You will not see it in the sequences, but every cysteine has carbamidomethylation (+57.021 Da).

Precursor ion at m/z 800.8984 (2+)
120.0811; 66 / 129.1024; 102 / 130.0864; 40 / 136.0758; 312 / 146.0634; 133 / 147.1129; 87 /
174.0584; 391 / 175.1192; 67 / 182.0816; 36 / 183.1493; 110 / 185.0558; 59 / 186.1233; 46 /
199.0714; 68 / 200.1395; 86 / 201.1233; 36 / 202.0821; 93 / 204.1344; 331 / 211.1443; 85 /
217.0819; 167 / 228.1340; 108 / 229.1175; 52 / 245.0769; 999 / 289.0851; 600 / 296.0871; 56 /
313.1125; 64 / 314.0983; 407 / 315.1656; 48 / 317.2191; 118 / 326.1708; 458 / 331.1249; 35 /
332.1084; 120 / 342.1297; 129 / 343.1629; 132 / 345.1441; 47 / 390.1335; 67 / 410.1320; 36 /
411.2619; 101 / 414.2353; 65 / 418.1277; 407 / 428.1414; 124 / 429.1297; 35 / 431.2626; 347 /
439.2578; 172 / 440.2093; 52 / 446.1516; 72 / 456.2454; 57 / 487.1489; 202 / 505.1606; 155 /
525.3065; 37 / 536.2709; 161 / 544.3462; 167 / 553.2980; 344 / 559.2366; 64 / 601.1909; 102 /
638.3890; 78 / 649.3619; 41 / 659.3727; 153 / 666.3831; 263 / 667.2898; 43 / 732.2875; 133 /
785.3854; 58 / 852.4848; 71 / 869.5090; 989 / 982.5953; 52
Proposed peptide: (+42.01)-MDESNIPIDINIGK (prob. 0.99)
Calculated mass: 1599.7814 Da | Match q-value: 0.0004 | Measured neutral mass: 1599.782 Da
Identified fragments:
m/z 245.0769: internal-DE
m/z 869.5090: y8
m/z 289.0851: b2
m/z 326.1708: internal-PID
m/z 314.0983: internal-DES-H2O
m/z 418.1277: b3
m/z 174.0584: b1
m/z 431.2626: y4
m/z 553.2980: internal-PIDIN
m/z 204.1344: y2
m/z 666.3831: internal-PIDINI
m/z 487.1489: b4-H2O
m/z 439.2578: internal-IPID
m/z 544.3462: y5
m/z 217.0819: internal-ES
m/z 505.1606: b4
m/z 659.3727: y6
m/z 146.0634: a1
m/z 732.2875: b6
m/z 343.1629: internal-DIN
m/z 332.1084: internal-DES
m/z 317.2191: y3
m/z 183.1493: internal-IP-CO
m/z 228.1340: internal-NI
m/z 129.1024: y1-H2O
m/z 601.1909: b5-H2O
m/z 202.0821: internal-SN
m/z 147.1129: y1
m/z 200.1395: internal-NI-CO
m/z 211.1443: internal-IP
m/z 446.1516: internal-DESN
m/z 852.4848: y8-NH3
m/z 199.0714: internal-ES-H2O
m/z 390.1335: a3
m/z 414.2353: y4-NH3
m/z 313.1125: internal-ESN-H2O
m/z 456.2454: internal-IDIN
m/z 229.1175: internal-ID
m/z 982.5953: y9
m/z 315.1656: internal-SNI
m/z 186.1233: y2-H2O
m/z 130.0864: y1-NH3
m/z 201.1233: internal-ID-CO
m/z 331.1249: internal-ESN

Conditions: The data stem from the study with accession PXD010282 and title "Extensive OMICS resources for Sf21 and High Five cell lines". The study's record names Spodoptera frugiperda and Trichoplusia ni. Experimental condition: strain: Sf21; material: cells; extract: tryptic peptides, high pH reversed-phase prefractionated; method: MaxQuant Andromeda peak list, HCD FTMS. Protein cleavage by trypsin. Charge deconvolution was applied to those fragments whose charge was readable.